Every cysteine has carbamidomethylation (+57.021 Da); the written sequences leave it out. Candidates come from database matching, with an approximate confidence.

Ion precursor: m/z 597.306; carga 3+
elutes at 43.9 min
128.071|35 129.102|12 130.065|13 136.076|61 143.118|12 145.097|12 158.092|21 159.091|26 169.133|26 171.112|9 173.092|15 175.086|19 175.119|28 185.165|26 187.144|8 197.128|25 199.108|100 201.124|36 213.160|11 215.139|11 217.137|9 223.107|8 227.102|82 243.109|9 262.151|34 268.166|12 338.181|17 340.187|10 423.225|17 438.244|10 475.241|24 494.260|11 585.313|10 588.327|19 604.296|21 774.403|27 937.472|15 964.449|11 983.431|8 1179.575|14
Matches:
- [Delta:H(2)C(2)]-AELTAVNQYWLHYR: 85%
Mods: an acetaldehyde adduct on the N-terminus
Calculated mass: 1788.8948 Da
Share of listed intensity explained: 66%
Precursor neutral mass: 1788.896 Da
Order not shown by the fragments: A1-E2, T4-V6, N7-Q8
Peak annotations:
a2 199.108
b2 227.102
Imm-Y 136.076
y1 175.119
y5 774.403
Imm-W 159.091
internal LT-H2O 197.128
y3 475.241
y1-NH3 158.092
y4 588.327
y2 338.181
b4-H2O 423.225
internal TA 173.092
y6 937.472
y8 1179.575
internal AV-CO 143.118
internal TA-CO 145.097
b5-H2O 494.260
internal LT 215.139
b3 340.187
internal NQ 243.109
internal AV 171.112
internal LT-CO 187.144

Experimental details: Microbial communities from a methane-fed bioreactor using selenate as the electron acceptor were studied to link community members to methane oxidation and selenate reduction. Metagenomes from biological replicates served as the protein database for metaproteomic detection of expressed proteins. Experimental condition: organism: bioreactor microbial community (Methylocystis, Pseudoxanthomonas, Meiothermus); treatment: methane with selenate as electron acceptor. The proteins underwent trypsin digestion. Precursors were fragmented using HCD; instrument: Q Exactive Plus.